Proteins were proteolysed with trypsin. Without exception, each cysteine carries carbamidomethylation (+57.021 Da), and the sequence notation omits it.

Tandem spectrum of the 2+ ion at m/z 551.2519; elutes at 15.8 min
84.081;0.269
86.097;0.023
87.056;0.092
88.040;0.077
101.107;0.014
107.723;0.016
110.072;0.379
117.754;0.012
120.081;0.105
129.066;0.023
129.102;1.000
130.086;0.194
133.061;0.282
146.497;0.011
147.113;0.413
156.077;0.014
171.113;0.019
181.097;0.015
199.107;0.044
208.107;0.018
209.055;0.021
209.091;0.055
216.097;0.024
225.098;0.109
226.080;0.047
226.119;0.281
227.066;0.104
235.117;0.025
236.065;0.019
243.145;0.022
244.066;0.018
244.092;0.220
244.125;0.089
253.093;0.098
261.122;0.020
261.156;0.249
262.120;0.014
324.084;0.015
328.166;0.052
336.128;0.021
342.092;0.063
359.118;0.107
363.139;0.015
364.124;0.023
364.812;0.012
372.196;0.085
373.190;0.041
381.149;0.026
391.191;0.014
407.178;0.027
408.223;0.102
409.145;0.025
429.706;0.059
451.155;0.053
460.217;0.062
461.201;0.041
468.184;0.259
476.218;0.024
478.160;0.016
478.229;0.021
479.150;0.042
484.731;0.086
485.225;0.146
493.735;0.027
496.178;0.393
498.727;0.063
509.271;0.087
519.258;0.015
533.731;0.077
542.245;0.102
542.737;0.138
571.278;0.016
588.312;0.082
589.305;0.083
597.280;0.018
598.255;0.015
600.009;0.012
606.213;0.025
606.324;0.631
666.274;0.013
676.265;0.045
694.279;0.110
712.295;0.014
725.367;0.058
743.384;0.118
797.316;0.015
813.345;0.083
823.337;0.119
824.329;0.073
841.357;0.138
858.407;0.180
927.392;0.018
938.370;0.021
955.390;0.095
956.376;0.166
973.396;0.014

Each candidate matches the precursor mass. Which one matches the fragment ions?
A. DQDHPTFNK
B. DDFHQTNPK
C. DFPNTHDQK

Choose A, DQDHPTFNK. b and y ions matched in the spectrum: 15 for A, 3 for B and 4 for C.

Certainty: 0.99
Explained peaks:
  84.081 K-NH3 immonium
  87.056 N immonium
  88.040 a1
  101.107 K immonium
  110.072 H immonium
  120.081 F immonium
  129.102 y1-H2O
  130.086 y1-NH3
  147.113 y1
  171.113 PT-CO internal
  181.097 PT-H2O internal
  199.107 PT internal
  216.097 a2
  225.098 DH-CO internal
  226.080 b2-H2O
  227.066 b2-NH3
  235.117 HP internal
  243.145 y2-H2O
  244.092 b2
  244.125 y2-NH3
  253.093 DH internal
  261.156 y2
  262.120 FN internal
  342.092 b3-NH3
  359.118 b3
  372.196 y6²⁺
  381.149 QDH internal
  408.223 y3
  429.706 y7²⁺
  460.217 PTFN internal
  468.184 a4
  479.150 b4-NH3
  484.731 y8-H2O²⁺
  485.225 y8-NH3²⁺
  493.735 y8²⁺
  496.178 b4
  509.271 y4
  542.245 precursor-H2O²⁺
  542.737 precursor-NH3²⁺
  588.312 y5-H2O
  606.324 y5
  676.265 b6-H2O
  694.279 b6
  725.367 y6-H2O
  743.384 y6
  823.337 b7-H2O
  824.329 b7-NH3
  858.407 y7
  927.392 a8
  938.370 b8-NH3
  955.390 b8